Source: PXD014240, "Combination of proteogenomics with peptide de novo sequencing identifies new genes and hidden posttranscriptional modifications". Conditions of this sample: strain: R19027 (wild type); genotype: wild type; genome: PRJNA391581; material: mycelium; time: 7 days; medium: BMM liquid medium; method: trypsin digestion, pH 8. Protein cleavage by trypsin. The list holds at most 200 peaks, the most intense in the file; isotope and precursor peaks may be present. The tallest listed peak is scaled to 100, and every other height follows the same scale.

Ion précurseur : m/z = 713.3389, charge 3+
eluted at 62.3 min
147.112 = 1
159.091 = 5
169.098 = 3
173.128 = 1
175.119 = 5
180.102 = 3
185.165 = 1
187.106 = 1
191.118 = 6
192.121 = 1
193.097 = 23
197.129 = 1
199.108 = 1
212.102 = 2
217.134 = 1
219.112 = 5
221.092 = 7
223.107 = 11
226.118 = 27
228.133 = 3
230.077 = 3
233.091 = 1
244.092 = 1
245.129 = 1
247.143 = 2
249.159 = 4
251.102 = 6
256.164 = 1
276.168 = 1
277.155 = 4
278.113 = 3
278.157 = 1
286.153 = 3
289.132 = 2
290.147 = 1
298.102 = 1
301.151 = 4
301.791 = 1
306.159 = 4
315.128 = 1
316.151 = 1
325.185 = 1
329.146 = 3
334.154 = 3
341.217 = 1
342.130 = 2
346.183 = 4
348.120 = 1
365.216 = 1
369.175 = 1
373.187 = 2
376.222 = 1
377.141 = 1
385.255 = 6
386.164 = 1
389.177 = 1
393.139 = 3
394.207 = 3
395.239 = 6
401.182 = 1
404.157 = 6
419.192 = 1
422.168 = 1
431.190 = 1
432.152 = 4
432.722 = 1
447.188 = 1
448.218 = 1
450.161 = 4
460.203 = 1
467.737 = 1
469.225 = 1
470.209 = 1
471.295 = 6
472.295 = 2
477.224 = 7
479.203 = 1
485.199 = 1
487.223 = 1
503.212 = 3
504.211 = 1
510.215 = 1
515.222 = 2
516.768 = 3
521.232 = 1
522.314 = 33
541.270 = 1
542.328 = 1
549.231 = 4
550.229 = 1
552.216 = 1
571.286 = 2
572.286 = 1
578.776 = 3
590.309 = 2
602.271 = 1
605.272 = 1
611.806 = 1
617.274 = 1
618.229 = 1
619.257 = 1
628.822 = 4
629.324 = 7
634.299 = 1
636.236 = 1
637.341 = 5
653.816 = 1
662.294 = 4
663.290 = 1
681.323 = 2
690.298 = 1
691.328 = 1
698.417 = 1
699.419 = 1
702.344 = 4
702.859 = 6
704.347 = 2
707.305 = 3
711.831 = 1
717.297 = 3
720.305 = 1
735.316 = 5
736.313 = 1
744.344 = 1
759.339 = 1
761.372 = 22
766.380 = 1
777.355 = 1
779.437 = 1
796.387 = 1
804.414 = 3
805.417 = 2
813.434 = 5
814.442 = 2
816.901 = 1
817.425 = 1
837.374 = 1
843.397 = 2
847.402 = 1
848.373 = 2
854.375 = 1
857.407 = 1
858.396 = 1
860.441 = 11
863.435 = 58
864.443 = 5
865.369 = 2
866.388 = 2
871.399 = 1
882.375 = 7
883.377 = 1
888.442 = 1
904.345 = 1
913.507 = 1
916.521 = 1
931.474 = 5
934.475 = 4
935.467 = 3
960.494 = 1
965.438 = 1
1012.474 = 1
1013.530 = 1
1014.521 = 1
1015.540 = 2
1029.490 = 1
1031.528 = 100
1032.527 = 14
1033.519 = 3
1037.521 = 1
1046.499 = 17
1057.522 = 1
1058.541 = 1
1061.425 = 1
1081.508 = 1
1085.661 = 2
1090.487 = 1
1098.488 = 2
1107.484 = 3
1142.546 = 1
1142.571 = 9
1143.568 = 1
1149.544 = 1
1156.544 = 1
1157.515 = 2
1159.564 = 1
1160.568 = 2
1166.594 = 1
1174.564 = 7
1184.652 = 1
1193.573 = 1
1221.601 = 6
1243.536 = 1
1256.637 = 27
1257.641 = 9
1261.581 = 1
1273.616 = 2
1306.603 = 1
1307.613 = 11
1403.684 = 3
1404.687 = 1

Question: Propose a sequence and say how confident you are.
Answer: GYGGDVWFPQPAPEDHPLR (confidence 99%)

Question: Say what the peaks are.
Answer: 159.091 is immonium W, 169.098 is internal PA, 175.119 is y1, 193.097 is a2, 217.134 is internal FP-CO, 221.092 is b2, 226.118 is internal PQ, 230.077 is internal GGD, 245.129 is internal FP, 278.113 is b3, 286.153 is internal VW, 306.159 is internal WF-CO, 329.146 is internal GGDV, 334.154 is internal WF, 342.130 is internal PED, 373.187 is internal FPQ, 385.255 is y3, 393.139 is internal YGGD, 394.207 is internal PQPA, 401.182 is internal DVW, 422.168 is a5, 432.152 is b5-H2O, 450.161 is b5, 467.737 is y8++, 510.215 is internal PAPED, 521.232 is a6, 522.314 is y4, 549.231 is b6, 571.286 is y10-H2O++, 628.822 is y11++, 637.341 is y5, 717.297 is b7-H2O, 735.316 is b7, 736.313 is b7 iso1, 766.380 is y6, 863.435 is y7, 864.443 is y7 iso1, 882.375 is b8, 883.377 is b8 iso1, 934.475 is y8, 1031.528 is y9, 1032.527 is y9 iso1, 1107.484 is b10, 1142.571 is y10-NH3, 1143.568 is y10-NH3 iso1, 1256.637 is y11, 1257.641 is y11 iso1
Apparently also in the isolation window: AFATDFGDKGITVNGVAPGGIK (3+, m/z 712.37): 147.112 is y1, 219.112 is b2, 290.147 is b3, 471.295 is y5, 542.328 is y6, 698.417 is y8